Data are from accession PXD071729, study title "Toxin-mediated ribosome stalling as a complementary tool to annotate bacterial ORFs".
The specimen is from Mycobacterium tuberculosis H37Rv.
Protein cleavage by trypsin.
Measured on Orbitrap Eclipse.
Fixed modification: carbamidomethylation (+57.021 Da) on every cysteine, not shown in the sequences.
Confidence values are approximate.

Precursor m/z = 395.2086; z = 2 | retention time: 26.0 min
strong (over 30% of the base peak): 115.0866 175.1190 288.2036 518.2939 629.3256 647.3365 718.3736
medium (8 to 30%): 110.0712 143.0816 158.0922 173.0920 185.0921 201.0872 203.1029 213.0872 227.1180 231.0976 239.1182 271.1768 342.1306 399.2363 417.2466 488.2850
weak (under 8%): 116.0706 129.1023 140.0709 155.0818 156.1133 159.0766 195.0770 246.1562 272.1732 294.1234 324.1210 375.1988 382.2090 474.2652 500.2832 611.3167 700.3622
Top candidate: AAETELR
Estimated confidence: very high
Mods: none; Calculated monoisotopic mass: 788.4028 Da; Error: -0.2 ppm; Protein match: Protein Rv3753c (Rv3753c, O69720); Taxon: Mycobacterium tuberculosis; Neutral mass: 788.403 Da; Order not fixed by the main ion series: none
Peaks accounted for:
mz,ion
175.1190,y1
288.2036,y2
417.2466,y3
518.2939,y4
647.3365,y5
718.3736,y6
143.0816,b2
158.0922,y1-NH3
271.1768,y2-NH3
399.2363,y3-H2O
500.2832,y4-H2O
629.3256,y5-H2O
700.3622,y6-H2O
115.0866,a2
173.0920,internal-AE-CO
201.0872,internal-AE
203.1029,internal-ET-CO
213.0872,internal-ET-H2O
231.0976,internal-ET